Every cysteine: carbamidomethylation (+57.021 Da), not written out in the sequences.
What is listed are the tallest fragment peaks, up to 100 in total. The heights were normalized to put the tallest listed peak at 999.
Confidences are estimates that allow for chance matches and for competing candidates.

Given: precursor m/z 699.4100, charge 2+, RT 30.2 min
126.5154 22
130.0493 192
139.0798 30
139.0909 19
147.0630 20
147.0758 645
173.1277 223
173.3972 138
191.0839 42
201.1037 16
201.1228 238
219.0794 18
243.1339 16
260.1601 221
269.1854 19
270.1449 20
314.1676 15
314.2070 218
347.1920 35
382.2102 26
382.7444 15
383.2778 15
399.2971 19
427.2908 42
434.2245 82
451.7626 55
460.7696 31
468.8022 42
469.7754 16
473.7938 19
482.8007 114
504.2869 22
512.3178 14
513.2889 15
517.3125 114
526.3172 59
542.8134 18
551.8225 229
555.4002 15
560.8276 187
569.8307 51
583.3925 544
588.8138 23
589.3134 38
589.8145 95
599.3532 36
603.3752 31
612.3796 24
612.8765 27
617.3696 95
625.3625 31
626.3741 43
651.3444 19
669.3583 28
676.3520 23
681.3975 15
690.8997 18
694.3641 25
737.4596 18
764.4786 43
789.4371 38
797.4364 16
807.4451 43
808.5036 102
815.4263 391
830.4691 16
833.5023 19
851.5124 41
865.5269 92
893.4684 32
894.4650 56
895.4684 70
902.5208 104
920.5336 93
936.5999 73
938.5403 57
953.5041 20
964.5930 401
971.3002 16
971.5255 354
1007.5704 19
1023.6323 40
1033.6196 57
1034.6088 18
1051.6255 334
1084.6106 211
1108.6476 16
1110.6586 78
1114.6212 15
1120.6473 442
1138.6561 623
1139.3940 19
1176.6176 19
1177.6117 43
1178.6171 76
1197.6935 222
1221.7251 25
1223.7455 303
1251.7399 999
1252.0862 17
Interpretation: SILIRPGAGVSSIQ
How sure: 0.99
Modifications: none | Molecular formula: C61H108N18O19 | Monoisotopic mass: 1396.8038 Da | Mass error: +1.2 ppm | Share of listed intensity explained: 79% | From protein: Bacterial membrane protein YfhO (FEAC_03120, A0A0D8FXK0) | Location: 650-663 | Taxon: Ferrimicrobium acidiphilum | Peptide ends: one end was not made by the enzyme
Peak identities: 147.0758 = y1; 260.1601 = y2; 347.1920 = y3; 434.2245 = y4; 815.4263 = y9; 971.5255 = y10; 1084.6106 = y11; 542.8134 = y11²⁺; 1197.6935 = y12; 599.3532 = y12²⁺; 201.1228 = b2; 314.2070 = b3; 427.2908 = b4; 583.3925 = b5; 737.4596 = b7; 808.5036 = b8; 865.5269 = b9; 964.5930 = b10; 482.8007 = b10²⁺; 1051.6255 = b11; 526.3172 = b11²⁺; 1138.6561 = b12; 569.8307 = b12²⁺; 1251.7399 = b13; 626.3741 = b13²⁺; 130.0493 = y1-NH3; 243.1339 = y2-NH3; 473.7938 = b10-H2O²⁺; 1033.6196 = b11-H2O; 517.3125 = b11-H2O²⁺; 1120.6473 = b12-H2O; 560.8276 = b12-H2O²⁺; 617.3696 = b13-H2O²⁺; 173.1277 = a2; 399.2971 = a4; 555.4002 = a5; 936.5999 = a10; 1023.6323 = a11; 1110.6586 = a12; 1223.7455 = a13; 690.8997 = precursor-NH3²⁺; 382.2102 = int PGAGV; 383.2778 = int LIR

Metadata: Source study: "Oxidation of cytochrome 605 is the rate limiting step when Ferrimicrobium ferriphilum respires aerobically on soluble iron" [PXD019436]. The sample was taken from Ferrimicrobium acidiphilum DSM 19497. Sample details: run type: fraction series; strain: DSM 19497; material: cells; fraction: basic reverse phase fraction 11. The protease used was trypsin. The mass spectrometer used was Orbitrap Fusion, with HCD as the fragmentation method.